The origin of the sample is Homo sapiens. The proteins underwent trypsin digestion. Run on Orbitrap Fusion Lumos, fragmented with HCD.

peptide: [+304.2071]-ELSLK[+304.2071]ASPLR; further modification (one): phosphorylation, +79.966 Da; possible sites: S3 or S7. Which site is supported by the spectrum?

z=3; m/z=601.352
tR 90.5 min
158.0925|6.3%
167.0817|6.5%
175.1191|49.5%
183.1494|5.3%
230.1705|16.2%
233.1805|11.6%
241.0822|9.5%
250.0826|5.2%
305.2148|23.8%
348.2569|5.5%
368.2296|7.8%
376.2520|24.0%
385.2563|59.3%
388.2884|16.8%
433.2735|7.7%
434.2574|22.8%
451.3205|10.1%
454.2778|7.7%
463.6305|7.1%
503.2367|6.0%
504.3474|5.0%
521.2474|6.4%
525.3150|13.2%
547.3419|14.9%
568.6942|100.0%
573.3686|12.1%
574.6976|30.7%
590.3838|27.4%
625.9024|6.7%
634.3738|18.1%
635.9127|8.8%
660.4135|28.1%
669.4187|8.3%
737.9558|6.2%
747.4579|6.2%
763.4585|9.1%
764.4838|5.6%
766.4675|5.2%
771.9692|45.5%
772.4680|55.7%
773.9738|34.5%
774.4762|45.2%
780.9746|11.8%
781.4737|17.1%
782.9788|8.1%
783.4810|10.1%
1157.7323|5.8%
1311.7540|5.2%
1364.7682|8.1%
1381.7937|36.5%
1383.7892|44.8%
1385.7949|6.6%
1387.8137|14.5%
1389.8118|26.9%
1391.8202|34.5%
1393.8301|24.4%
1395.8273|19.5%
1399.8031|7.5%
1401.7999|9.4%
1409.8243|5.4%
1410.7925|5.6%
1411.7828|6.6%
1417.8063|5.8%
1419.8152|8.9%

Compatible with b5++ at 590.3838, b6++ at 625.9024 and b3 at 634.3738: S7. Not compatible: S3. The modification is on S7: [+304.2071]-ELSLK[+304.2071]AS[+79.9663]PLR.

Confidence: 0.99
Matched peaks:
* 175.12 = y1
* 385.26 = y3
* 434.26 = b1
* 547.34 = b2
* 634.37 = b3
* 747.46 = b4
* 590.38 = b5++
* 625.90 = b6++
* 1417.81 = b7
* 158.09 = y1-NH3
* 368.23 = y3-NH3
* 454.28 = y4-H3PO4
* 525.32 = y5-H3PO4
* 1157.73 = y8-H3PO4
* 635.91 = y9-H3PO4++
* 660.41 = b7-H3PO4++
* 568.69 = parent-H3PO4+++
* 305.21 = tag ion